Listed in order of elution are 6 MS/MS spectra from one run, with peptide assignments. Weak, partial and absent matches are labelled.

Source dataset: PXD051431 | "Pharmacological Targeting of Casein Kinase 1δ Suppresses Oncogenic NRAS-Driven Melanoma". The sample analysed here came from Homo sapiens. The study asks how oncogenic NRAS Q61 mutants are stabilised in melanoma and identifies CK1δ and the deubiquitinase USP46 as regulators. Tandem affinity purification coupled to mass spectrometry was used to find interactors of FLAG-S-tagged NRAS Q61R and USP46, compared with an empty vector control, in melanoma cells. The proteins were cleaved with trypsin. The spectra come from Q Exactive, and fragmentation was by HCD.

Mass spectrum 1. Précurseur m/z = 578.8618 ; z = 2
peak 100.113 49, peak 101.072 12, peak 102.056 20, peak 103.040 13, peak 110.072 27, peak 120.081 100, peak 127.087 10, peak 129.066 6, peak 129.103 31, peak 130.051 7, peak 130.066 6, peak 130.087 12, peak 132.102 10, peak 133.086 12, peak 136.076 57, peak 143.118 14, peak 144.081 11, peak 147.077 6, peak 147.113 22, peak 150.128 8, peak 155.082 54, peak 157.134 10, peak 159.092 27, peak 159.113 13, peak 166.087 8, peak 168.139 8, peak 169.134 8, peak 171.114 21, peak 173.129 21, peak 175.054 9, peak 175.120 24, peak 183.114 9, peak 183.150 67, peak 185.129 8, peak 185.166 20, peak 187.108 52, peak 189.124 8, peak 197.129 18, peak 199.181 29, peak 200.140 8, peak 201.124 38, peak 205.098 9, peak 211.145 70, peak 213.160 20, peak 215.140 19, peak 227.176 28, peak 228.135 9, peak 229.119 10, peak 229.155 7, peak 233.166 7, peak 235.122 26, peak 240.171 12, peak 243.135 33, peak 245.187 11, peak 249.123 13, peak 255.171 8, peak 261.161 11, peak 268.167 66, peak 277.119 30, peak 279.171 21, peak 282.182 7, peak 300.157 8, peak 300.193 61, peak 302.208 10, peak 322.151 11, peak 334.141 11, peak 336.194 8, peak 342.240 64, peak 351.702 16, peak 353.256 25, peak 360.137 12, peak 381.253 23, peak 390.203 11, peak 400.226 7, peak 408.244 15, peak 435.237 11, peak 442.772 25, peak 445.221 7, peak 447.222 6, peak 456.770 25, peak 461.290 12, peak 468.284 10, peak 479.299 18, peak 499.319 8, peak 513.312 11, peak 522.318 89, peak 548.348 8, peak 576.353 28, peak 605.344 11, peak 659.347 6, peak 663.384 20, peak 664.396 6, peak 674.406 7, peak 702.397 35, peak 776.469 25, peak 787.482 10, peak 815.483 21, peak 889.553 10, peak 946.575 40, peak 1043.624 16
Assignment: IPGLLSPHPLL
Certainty: 99%
Close rivals: none
Calculated monoisotopic mass: 1155.7016 Da
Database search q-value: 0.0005
Protein: Fatty acid synthase (FASN, P49327)
Organism: Homo sapiens
Neutral mass: 1155.709 Da
Peptide ends: one end was not made by the enzyme
Residues the ladder does not order: none
Explained peaks: 132.102: y1; 245.187: y2; 342.240: y3; 479.299: y4; 576.353: y5; 663.384: y6; 776.469: y7; 889.553: y8; 946.575: y9; 1043.624: y10; 522.318: y10^2+; 211.145: b2; 268.167: b3; 381.253: b4; 815.483: b8; 408.244: b8^2+; 456.770: b9^2+; 513.312: b10^2+; 227.176: y2-H2O; 461.290: y4-H2O; 183.150: a2; 240.171: a3; 353.256: a4; 787.482: a8; 322.151: int(SPH); 435.237: int(LSPH); 468.284: int(PGLLS); 110.072: imm. H

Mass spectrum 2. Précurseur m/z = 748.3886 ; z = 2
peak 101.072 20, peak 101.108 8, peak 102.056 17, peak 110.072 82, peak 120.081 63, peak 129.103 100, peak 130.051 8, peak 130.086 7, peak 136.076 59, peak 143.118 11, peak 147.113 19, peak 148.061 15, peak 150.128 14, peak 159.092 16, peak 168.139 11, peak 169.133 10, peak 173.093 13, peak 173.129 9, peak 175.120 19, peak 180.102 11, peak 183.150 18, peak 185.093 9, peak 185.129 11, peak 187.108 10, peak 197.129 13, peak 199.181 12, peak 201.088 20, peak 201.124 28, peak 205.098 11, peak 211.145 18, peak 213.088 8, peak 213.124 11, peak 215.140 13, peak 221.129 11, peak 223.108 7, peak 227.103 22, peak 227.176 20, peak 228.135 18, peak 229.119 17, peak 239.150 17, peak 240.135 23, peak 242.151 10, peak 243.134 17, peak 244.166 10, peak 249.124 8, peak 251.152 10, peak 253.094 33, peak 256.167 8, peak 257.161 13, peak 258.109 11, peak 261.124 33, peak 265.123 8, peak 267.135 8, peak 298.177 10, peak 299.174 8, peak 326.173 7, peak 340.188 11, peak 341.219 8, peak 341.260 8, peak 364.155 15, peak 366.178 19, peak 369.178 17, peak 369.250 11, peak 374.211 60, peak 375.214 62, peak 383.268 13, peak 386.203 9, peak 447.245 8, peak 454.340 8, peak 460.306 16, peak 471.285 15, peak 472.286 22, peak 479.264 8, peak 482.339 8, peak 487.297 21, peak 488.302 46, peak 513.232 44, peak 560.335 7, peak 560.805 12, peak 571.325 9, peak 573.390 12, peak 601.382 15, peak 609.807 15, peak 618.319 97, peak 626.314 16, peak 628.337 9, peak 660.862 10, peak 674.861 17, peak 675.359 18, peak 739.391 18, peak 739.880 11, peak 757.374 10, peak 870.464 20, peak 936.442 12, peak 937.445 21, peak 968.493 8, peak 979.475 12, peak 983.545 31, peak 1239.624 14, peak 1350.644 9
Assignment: KQELEEILHDLE
Certainty: 99%
Close rivals: none
Calculated monoisotopic mass: 1494.7566 Da
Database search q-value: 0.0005
Protein: Myosin-10 (MYH10, P35580)
Organism: Homo sapiens
Neutral mass: 1494.763 Da
Peptide ends: one end was not made by the enzyme
Residues the ladder does not order: K1-Q2, L4-E5
Explained peaks: 148.061: y1; 513.232: y4; 626.314: y5; 1239.624: y10; 257.161: b2; 386.203: b3; 628.337: b5; 757.374: b6; 870.464: b7; 983.545: b8; 560.805: b9^2+; 618.319: b10^2+; 674.861: b11^2+; 130.051: y1-H2O; 243.134: y2-H2O; 979.475: y8-H2O; 1350.644: y11-NH3; 239.150: b2-H2O; 240.135: b2-NH3; 369.178: b3-NH3; 609.807: b10-NH3^2+; 101.108: a1; 739.880: p-NH3^2+; 366.178: int(LHD); 479.264: int(ILHD); 101.072: imm. Q; 102.056: imm. E; 110.072: imm. H; 675.359: b11^2+ iso1

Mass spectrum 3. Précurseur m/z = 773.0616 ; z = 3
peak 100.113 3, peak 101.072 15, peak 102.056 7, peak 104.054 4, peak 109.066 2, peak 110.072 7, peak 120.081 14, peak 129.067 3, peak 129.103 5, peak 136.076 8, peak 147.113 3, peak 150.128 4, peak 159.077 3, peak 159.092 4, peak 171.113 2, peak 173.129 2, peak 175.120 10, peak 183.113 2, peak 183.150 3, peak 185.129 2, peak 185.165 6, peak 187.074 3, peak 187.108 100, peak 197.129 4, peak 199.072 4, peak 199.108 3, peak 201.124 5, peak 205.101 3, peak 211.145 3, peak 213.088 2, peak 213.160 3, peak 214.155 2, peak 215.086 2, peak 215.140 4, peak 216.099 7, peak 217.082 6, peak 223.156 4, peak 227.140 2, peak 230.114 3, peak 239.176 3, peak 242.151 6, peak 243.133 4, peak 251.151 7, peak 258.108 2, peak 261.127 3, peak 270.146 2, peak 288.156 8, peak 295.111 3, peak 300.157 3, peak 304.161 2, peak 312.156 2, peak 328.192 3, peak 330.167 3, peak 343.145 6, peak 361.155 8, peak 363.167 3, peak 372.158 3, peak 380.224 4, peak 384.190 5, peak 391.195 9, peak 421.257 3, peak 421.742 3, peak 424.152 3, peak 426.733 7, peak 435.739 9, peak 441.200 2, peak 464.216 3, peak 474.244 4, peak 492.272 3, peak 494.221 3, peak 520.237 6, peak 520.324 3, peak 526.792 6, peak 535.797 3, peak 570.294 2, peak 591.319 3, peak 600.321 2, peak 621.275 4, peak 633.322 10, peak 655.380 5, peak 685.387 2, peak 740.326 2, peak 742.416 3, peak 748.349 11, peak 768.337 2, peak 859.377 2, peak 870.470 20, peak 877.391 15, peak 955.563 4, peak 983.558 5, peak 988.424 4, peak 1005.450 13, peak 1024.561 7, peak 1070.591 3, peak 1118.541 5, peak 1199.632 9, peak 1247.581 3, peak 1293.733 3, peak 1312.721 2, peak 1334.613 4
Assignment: IR[Methyl]ELESQISELQEDLESER
Certainty: 35%
Close rivals: IRE[Methyl]LESQISELQEDLESER, probability 25%; IRELE[Methyl]SQISELQEDLESER, probability 25%
Localization is not certain.
Protein: Myosin-9 (MYH9, P35579)
Organism: Homo sapiens
Neutral mass: 2316.163 Da
Explained peaks, taking the likeliest candidate: 175.120: y1; 304.161: y2; 391.195: y3; 520.237: y4; 633.322: y5; 748.349: y6; 877.391: y7; 1005.450: y8; 1118.541: y9; 1247.581: y10; 1334.613: y11; 655.380: b5; 328.192: b5^2+; 742.416: b6; 870.470: b7; 435.739: b7^2+; 983.558: b8; 1070.591: b9; 535.797: b9^2+; 1199.632: b10; 600.321: b10^2+; 1312.721: b11; 859.377: y7-H2O; 988.424: y8-NH3; 494.221: y8-H2O^2+; 426.733: b7-H2O^2+; 526.792: b9-H2O^2+; 591.319: b10-H2O^2+; 955.563: a8; 312.156: int(LES-H2O); 330.167: int(LES); 101.072: imm. Q; 102.056: imm. E

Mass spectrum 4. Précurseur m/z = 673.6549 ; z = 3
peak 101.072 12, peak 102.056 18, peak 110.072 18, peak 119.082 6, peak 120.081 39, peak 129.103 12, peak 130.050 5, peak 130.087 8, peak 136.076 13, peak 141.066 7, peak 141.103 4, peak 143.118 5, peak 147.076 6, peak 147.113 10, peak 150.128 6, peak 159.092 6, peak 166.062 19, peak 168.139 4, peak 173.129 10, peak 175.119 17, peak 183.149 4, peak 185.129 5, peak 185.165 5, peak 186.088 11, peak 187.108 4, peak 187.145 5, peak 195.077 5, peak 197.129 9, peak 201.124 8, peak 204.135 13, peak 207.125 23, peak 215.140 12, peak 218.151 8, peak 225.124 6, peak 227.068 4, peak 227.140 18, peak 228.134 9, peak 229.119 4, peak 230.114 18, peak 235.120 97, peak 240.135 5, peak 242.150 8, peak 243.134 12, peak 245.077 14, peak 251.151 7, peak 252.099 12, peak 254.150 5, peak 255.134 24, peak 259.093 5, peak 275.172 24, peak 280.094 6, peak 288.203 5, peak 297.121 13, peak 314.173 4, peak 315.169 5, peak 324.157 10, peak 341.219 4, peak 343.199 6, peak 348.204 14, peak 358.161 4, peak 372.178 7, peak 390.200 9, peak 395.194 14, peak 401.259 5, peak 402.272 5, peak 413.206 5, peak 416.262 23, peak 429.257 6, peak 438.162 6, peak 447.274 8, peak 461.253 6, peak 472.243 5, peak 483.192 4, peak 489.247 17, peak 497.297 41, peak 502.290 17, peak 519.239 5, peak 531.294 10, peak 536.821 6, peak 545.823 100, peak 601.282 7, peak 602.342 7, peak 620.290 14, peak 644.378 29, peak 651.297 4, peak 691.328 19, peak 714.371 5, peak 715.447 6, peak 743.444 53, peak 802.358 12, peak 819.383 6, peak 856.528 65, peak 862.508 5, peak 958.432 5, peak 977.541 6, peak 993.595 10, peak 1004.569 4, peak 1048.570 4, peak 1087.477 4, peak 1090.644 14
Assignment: TQLEELEDELQATED[Carbamidomethyl]AK
Certainty: 20%
Close rivals: TQLEELEDELQATEDAK[Carbamidomethyl], probability 10%; TQLEELEDELQATE[Carbamidomethyl]DAK, probability 5%
Localization is not certain.
Neutral mass: 2017.943 Da
Explained peaks, taking the likeliest candidate: 147.113: y1; 218.151: y2; 390.200: y3; 519.239: y4; 620.290: y5; 691.328: y6; 819.383: y7; 230.114: b2; 343.199: b3; 472.243: b4; 601.282: b5; 714.371: b6; 958.432: b8; 1087.477: b9; 129.103: y1-H2O; 130.087: y1-NH3; 201.124: y2-NH3; 802.358: y7-NH3; 101.072: imm. Q; 102.056: imm. E

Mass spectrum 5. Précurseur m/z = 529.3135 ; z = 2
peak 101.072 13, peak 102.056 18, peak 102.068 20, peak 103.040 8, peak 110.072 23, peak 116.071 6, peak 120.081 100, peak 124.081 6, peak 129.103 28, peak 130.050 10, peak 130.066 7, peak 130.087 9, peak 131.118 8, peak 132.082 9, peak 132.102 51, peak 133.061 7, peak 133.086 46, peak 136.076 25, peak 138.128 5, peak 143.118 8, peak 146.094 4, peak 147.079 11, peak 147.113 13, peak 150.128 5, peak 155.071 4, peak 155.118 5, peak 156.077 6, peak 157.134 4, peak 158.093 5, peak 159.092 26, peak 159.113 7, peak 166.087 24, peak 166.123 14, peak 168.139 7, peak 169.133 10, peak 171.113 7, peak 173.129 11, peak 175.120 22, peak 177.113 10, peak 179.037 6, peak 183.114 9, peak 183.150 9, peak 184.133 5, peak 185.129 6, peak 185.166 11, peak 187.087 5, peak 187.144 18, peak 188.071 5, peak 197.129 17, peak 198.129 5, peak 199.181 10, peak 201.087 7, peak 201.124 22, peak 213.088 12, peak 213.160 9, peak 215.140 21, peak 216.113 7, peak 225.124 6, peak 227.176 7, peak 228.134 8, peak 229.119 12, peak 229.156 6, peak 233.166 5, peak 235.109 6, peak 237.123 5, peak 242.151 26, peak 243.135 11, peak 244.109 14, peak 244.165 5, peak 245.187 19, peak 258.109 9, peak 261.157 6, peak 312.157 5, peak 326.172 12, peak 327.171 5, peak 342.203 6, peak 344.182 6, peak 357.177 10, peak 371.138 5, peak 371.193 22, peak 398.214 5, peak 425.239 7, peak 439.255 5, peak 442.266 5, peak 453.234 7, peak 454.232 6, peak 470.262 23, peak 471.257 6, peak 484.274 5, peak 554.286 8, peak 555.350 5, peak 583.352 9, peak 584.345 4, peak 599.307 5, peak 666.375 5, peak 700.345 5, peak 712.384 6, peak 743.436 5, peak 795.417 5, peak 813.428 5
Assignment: LQEVIETLL
Certainty: 99%
Close rivals: none
Calculated monoisotopic mass: 1056.6067 Da
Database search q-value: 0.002
Protein: 26S proteasome non-ATPase regulatory subunit 12 (PSMD12, O00232)
Organism: Homo sapiens
Neutral mass: 1056.612 Da
Peptide ends: one end was not made by the enzyme
Residues the ladder does not order: L1-Q2
Explained peaks: 132.102: y1; 245.187: y2; 242.151: b2; 371.193: b3; 470.262: b4; 583.352: b5; 712.384: b6; 813.428: b7; 227.176: y2-H2O; 225.124: b2-NH3; 453.234: b4-NH3; 795.417: b7-H2O; 442.266: a4; 555.350: a5; 101.072: imm. Q; 102.056: imm. E

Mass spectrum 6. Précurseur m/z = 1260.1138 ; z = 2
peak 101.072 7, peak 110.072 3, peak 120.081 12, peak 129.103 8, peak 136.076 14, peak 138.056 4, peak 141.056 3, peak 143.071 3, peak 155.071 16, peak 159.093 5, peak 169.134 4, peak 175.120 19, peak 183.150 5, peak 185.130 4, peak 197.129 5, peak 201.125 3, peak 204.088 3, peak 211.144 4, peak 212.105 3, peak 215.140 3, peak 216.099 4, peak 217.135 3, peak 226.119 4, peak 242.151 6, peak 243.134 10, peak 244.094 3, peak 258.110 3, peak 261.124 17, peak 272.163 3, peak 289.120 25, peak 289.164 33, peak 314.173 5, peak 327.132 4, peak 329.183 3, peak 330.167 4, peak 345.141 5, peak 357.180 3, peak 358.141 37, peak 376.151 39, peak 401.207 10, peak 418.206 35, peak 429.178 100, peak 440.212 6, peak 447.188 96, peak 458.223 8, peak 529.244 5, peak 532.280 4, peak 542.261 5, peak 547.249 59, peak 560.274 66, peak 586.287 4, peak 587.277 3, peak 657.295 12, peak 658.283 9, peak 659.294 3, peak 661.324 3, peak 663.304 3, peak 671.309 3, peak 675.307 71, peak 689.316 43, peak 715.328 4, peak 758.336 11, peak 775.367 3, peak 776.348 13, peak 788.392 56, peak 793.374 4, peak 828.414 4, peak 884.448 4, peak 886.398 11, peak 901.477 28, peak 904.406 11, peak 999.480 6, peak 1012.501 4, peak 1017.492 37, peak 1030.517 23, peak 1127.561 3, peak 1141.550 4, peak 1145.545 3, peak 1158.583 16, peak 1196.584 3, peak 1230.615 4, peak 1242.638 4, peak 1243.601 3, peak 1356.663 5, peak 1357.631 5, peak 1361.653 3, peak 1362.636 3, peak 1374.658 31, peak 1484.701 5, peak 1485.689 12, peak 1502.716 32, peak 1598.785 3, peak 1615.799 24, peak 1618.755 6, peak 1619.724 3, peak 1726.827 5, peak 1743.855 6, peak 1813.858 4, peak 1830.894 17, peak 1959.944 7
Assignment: [Delta:H(2)C(2)]-DFSALESQLQDTQELLQEENR
Certainty: 90%
Close rivals: none
Calculated monoisotopic mass: 2518.1823 Da
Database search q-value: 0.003
Protein: Myosin-9 (MYH9, P35579)
Organism: Homo sapiens
Neutral mass: 2518.213 Da
Residues the ladder does not order: D1-F2, D11-T12
Explained peaks: 175.120: y1; 289.164: y2; 418.206: y3; 547.249: y4; 675.307: y5; 788.392: y6; 901.477: y7; 1030.517: y8; 1158.583: y9; 1374.658: y11; 1502.716: y12; 1615.799: y13; 1743.855: y14; 1830.894: y15; 1959.944: y16; 289.120: b2; 376.151: b3; 447.188: b4; 560.274: b5; 689.316: b6; 776.348: b7; 904.406: b8; 1017.492: b9; 1145.545: b10; 529.244: y4-H2O; 657.295: y5-H2O; 658.283: y5-NH3; 884.448: y7-NH3; 1012.501: y8-H2O; 1141.550: y9-NH3; 1357.631: y11-NH3; 1484.701: y12-H2O; 1485.689: y12-NH3; 1598.785: y13-NH3; 1726.827: y14-NH3; 1813.858: y15-NH3; 358.141: b3-H2O; 429.178: b4-H2O; 542.261: b5-H2O; 671.309: b6-H2O; 758.336: b7-H2O; 886.398: b8-H2O; 999.480: b9-H2O; 261.124: a2; 532.280: a5; 661.324: a6; 185.130: int(AL); 215.140: int(LE-CO); 216.099: int(SQ); 242.151: int(QL); 243.134: int(LE); 244.094: int(QD); 258.110: int(QE); 272.163: int(SAL); 314.173: int(ALE); 327.132: int(ESQ-H2O); 329.183: int(SQL); 330.167: int(LES); 345.141: int(ESQ); 357.180: int(LQD); 401.207: int(SALE); 458.223: int(LESQ); 101.072: imm. Q; 120.081: imm. F